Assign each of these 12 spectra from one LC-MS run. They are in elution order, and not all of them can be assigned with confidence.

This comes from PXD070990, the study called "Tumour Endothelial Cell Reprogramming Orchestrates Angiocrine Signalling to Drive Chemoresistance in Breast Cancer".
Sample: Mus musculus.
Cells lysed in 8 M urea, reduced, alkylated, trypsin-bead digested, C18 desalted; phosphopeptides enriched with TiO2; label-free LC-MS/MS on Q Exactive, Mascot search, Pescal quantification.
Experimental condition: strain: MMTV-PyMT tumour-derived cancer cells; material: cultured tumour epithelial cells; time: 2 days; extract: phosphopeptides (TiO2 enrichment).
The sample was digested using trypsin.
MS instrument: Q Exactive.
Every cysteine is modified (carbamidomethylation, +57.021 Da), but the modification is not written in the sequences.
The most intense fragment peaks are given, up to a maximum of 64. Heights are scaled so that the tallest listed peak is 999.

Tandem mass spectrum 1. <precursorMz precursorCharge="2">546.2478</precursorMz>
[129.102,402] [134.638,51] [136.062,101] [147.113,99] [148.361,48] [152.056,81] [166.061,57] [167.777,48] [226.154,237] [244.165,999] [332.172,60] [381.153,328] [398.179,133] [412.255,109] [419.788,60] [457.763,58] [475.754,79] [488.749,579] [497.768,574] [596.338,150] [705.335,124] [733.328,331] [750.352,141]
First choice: unknown
Neutral mass: 1090.481 Da

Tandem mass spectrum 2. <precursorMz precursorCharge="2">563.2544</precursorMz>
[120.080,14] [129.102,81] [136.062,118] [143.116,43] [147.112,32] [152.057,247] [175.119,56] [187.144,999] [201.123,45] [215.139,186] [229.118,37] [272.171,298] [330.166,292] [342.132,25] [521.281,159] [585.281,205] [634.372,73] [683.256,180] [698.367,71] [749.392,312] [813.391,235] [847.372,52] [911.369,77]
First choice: unassigned
Neutral mass: 1124.494 Da

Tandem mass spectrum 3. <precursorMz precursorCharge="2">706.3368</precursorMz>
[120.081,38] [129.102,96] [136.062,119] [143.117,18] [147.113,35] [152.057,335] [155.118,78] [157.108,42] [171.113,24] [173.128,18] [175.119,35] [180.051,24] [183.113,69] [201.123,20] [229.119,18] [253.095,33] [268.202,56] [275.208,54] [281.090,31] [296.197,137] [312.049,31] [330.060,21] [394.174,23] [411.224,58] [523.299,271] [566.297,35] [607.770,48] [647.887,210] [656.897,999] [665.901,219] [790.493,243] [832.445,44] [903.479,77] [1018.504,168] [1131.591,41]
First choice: T(+79.97)VLLSTKS(+79.97)M(+15.99)KK
How sure: less likely, 35%
Other possibilities: T(+79.97)VLLS(+79.97)TKSM(+15.99)KK [less likely, 20%]; T(+79.97)VLLST(+79.97)KSM(+15.99)KK [less likely, 15%]
These differ only in where the modification sits.
Neutral mass: 1410.659 Da
Fragment matches for the first candidate: 129.102: y1-H2O, 147.113: y1, 183.113: b2-H3PO4, 253.095: a2, 275.208: y2, 281.090: b2, 296.197: b3-H3PO4, 394.174: b3, 566.297: y9++, 1018.504: y8, 1131.591: y9

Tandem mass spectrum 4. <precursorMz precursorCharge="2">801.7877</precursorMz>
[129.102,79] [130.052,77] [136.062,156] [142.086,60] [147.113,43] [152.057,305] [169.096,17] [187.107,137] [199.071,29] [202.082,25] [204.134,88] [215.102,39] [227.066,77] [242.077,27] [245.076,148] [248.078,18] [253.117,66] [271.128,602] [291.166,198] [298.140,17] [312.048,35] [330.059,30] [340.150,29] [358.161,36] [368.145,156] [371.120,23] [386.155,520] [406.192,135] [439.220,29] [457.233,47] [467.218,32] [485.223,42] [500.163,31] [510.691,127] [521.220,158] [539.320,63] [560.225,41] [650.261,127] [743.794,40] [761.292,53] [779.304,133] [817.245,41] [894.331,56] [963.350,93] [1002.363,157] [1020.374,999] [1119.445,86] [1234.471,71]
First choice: EDEQEEET(+79.97)EAEGK
How sure: about even, 50%
Neutral mass: 1601.561 Da
Fragment matches: 129.102: y1-H2O, 147.113: y1, 187.107: y2-NH3, 204.134: y2, 227.066: b2-H2O, 245.076: b2

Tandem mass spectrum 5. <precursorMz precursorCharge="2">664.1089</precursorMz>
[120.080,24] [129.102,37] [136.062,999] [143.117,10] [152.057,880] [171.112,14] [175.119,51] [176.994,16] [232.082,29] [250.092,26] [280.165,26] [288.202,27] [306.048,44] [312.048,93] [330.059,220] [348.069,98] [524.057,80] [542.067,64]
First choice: no confident match
Neutral mass: 1326.203 Da

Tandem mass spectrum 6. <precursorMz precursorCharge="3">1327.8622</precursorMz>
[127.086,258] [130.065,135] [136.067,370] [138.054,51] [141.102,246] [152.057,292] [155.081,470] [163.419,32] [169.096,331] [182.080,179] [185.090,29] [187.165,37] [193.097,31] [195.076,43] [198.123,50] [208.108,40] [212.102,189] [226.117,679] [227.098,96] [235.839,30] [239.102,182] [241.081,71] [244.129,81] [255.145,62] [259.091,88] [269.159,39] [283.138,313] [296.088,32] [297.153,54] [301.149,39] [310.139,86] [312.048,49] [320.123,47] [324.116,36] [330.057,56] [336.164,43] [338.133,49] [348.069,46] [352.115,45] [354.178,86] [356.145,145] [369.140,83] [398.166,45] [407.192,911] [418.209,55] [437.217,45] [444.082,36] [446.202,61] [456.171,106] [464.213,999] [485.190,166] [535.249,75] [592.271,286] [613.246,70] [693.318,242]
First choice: unassigned
Neutral mass: 3980.565 Da

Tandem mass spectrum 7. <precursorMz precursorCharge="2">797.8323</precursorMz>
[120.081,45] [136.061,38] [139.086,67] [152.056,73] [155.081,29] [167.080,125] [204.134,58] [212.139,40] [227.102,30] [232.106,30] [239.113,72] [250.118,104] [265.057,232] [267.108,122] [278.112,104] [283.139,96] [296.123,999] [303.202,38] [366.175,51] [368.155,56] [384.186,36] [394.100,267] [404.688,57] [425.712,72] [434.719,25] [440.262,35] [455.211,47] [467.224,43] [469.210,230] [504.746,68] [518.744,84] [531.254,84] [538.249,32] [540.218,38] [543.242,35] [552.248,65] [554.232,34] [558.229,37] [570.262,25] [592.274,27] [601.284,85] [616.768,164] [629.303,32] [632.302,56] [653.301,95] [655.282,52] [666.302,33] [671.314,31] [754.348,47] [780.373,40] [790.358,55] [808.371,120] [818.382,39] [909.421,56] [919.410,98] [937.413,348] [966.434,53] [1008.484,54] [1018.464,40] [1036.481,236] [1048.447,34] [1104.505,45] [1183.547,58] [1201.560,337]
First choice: unassigned
Neutral mass: 1593.650 Da

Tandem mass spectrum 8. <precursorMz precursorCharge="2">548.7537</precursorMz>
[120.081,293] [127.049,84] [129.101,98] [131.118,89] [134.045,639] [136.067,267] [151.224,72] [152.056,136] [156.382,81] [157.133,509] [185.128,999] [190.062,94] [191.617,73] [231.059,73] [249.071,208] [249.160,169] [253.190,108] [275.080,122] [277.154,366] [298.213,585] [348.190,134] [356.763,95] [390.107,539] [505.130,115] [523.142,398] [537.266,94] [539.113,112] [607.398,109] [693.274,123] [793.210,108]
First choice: ALLYLCGGDD
How sure: more likely than not, 80%
Neutral mass: 1095.493 Da
Fragment matches: 134.045: y1, 157.133: a2, 185.128: b2, 231.059: y2-H2O, 249.071: y2, 249.160: int(LY-CO), 275.080: int(CGG), 277.154: int(LY), 298.213: b3, 390.107: int(CGGD), 505.130: y5-H2O, 523.142: y5

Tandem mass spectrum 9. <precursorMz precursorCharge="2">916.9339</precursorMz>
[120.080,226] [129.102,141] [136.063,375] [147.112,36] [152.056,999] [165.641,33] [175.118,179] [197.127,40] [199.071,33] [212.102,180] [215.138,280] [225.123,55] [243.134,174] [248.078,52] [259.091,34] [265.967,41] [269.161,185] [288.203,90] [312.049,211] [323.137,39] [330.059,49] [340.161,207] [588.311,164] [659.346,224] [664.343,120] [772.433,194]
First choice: none found
Neutral mass: 1831.853 Da

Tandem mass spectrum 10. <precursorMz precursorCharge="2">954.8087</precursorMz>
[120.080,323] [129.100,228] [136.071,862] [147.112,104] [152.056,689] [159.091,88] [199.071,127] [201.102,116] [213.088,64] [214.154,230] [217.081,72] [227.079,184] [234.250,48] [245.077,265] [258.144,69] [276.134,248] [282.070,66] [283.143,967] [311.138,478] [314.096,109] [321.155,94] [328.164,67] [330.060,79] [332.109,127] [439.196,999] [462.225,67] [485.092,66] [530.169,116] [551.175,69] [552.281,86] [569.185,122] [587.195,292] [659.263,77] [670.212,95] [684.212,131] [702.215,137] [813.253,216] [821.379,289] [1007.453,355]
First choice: YFQIS(+79.97)QDEDGSES(+79.97)ED
How sure: about even, 45%
Other possibilities: YFQISQDEDGS(+79.97)ES(+79.97)ED [less likely, 30%]; YFQIS(+79.97)QDEDGS(+79.97)ESED [less likely, 10%]
These differ only in where the modification sits.
Protein: Ribosomal protein eL22-like 1 (Rpl22l1, Q9D7S7); Protein positions: 108-122; Neutral mass: 1907.603 Da
Fragment matches for the first candidate: 120.080: imm F, 245.077: y2-H2O, 283.143: a2, 311.138: b2, 332.109: y3-H3PO4, 439.196: b3, 552.281: b4

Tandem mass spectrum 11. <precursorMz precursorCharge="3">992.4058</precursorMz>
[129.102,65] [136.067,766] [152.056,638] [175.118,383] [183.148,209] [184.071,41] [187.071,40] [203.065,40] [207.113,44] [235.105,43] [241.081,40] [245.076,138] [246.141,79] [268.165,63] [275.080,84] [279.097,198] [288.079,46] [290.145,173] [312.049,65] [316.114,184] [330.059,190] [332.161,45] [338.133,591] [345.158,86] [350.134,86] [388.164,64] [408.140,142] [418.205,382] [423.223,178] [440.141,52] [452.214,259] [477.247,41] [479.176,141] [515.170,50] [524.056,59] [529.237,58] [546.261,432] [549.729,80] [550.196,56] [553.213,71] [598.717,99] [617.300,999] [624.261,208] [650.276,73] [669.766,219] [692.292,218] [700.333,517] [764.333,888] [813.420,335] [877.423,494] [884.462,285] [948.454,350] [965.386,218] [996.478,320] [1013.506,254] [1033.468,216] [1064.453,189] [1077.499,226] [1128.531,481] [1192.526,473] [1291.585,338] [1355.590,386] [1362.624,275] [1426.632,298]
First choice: (-17.03)-QEPLGS(+79.97)DSEGVNCLAYDEAIM(+15.99)AQQDR
How sure: more likely than not, 75%
Other possibilities: (-17.03)-QEPLGSDS(+79.97)EGVNCLAYDEAIM(+15.99)AQQDR [less likely, 25%]
These differ only in where the modification sits.
Protein: Ubiquitin thioesterase OTUB1 (Otub1, Q7TQI3); Protein positions: 11-36; Neutral mass: 2974.196 Da
Fragment matches for the first candidate: 175.118: y1, 187.071: int(EG), 203.065: int(DS), 241.081: b2, 245.076: int(DE), 268.165: int(PLG), 275.080: int(NC), 279.097: int(YD), 290.145: y2, 316.114: int(DEA), 332.161: int(AIM(+15.99)), 338.133: b3, 345.158: int(CLA), 350.134: int(AYD), 388.164: int(NCL), 408.140: int(YDE), 418.205: y3, 479.176: int(AYDE), 529.237: y4-NH3, 546.261: y4, 617.300: y5, 692.292: b7-H3PO4, 700.333: y6-CH4SO, 764.333: y6, 813.420: y7-CH4SO, 877.423: y7, 884.462: y8-CH4SO, 948.454: y8, 965.386: b10-H3PO4, 1013.506: y9-CH4SO, 1064.453: b11-H3PO4, 1077.499: y9, 1128.531: y10-CH4SO, 1192.526: y10, 1291.585: y11-CH4SO, 1355.590: y11, 1362.624: y12-CH4SO, 1426.632: y12

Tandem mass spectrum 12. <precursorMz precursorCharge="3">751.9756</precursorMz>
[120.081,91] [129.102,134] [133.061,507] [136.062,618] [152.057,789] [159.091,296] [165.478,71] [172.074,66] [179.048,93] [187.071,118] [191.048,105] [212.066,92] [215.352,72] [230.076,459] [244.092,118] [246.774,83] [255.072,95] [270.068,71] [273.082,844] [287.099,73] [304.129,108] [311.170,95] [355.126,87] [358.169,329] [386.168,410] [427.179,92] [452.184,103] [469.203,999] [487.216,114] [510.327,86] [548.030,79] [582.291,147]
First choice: unknown
Neutral mass: 2252.905 Da